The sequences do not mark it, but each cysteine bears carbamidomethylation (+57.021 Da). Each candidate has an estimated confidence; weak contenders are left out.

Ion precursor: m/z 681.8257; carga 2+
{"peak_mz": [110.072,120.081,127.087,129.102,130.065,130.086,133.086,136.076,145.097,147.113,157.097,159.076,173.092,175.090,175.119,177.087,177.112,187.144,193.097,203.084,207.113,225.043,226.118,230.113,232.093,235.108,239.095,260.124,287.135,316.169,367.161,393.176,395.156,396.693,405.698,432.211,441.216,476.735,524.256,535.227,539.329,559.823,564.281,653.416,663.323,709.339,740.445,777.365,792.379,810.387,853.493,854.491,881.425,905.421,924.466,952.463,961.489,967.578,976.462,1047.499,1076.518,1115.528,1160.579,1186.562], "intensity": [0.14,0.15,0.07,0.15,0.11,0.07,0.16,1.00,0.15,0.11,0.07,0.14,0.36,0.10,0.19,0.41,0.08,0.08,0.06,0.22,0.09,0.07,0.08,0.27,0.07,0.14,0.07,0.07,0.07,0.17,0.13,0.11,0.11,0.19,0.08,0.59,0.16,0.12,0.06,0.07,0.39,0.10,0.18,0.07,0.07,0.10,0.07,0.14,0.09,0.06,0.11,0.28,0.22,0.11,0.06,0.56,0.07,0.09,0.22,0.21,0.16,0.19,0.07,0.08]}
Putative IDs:
1. HGLTNWTAAYATG	very high, 99%
Modifications: none
Elemental formula: C61H87N17O19
Precursor error: +0.3 ppm
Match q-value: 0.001
Source protein: 60s ribosomal protein l5 (A0A0F7SHW7)
Position in protein: 90-102
Taxon: Phaffia rhodozyma
Observed mass: 1361.637 Da
Ion assignments: 177.087 (y2) | 709.339 (b6) | 810.387 (b7) | 405.698 (b7²⁺) | 881.425 (b8) | 441.216 (b8²⁺) | 952.463 (b9) | 476.735 (b9²⁺) | 1115.528 (b10) | 1186.562 (b11) | 159.076 (y2-H2O) | 230.113 (y3-H2O) | 393.176 (y4-H2O) | 792.379 (b7-H2O) | 396.693 (b7-H2O²⁺) | 432.211 (b8-H2O²⁺) | 924.466 (a9) | 145.097 (int. TA-CO) | 173.092 (int. TA) | 207.113 (int. AY-CO) | 235.108 (int. AY) | 110.072 (H immonium) | 136.076 (Y immonium)

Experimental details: Sample species: Phaffia rhodozyma. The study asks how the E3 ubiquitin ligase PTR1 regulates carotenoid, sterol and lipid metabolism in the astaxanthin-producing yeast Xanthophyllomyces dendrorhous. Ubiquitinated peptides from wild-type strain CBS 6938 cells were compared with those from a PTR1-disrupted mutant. Conditions of this sample: strain: CBS 6938; genotype: wild type; material: cells; time: 12 h culture; extract: K-ε-GG ubiquitin remnant peptide enrichment. enzyme=trypsin. The instrument was Q Exactive HF-X, and the fragmentation method was HCD.